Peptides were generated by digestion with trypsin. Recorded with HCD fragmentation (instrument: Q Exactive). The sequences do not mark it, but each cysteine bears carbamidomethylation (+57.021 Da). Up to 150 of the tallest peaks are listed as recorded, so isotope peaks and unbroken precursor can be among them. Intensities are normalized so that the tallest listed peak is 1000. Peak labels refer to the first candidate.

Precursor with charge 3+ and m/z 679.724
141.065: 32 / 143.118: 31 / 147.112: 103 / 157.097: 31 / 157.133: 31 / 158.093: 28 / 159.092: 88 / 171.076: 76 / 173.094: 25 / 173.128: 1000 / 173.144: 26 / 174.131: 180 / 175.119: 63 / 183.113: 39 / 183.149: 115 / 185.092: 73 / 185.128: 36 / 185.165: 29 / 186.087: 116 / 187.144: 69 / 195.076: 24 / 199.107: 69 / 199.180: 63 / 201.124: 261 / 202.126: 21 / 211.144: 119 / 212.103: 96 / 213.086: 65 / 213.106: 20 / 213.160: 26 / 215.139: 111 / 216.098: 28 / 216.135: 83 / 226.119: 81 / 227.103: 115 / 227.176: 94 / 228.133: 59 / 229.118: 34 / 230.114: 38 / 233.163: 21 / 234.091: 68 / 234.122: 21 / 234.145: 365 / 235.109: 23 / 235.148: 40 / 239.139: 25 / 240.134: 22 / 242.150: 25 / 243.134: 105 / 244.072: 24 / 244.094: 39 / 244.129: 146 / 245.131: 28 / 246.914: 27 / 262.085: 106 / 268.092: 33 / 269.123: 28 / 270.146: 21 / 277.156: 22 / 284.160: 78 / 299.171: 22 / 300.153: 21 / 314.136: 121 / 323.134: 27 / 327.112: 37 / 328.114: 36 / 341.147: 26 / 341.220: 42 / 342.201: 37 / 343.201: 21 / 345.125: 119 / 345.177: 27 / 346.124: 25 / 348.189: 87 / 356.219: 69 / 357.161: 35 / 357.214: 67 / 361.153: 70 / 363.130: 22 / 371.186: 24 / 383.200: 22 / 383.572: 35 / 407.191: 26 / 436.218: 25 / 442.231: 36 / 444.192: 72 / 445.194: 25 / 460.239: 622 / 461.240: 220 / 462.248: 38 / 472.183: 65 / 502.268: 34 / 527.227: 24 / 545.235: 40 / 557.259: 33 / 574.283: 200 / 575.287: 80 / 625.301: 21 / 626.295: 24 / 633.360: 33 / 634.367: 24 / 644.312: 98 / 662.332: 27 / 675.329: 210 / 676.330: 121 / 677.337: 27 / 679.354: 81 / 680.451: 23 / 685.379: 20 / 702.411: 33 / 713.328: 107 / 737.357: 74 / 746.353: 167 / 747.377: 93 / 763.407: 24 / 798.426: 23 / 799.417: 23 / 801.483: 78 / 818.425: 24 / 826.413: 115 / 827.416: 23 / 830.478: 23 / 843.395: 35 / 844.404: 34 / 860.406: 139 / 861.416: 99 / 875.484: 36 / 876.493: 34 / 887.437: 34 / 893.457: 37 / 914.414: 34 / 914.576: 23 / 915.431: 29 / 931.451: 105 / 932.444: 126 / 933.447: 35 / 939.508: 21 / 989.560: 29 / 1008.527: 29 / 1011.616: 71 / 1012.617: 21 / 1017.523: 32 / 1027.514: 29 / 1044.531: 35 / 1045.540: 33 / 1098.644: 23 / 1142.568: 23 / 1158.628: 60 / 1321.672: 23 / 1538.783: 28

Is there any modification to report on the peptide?
No, none.

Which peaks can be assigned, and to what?
147.112 (y1 +K) | 234.145 (y2 +S) | 348.189 (y3 +N) | 702.411 (y6 +QLL) | 801.483 (y7 +V) | 914.576 (y8 +L) | 1011.616 (y9 +P) | 1098.644 (y10 +S) | 211.144 (b2 +IP) | 713.328 (b7) | 826.413 (b8 +L) | 216.135 (y2-18) | 1008.527 (b10-18) | 183.149 (a2) | 235.148 (y2 iso1) | 827.416 (b8 iso1) | 1012.617 (y9 iso1)

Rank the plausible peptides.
{"IPCVDAGLISPLVQLLNSK": "90%"}

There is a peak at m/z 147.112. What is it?
m/z 147.112 corresponds to y1, i.e. the last residue (K), charge 1+.

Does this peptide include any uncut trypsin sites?
Missed sites: 0.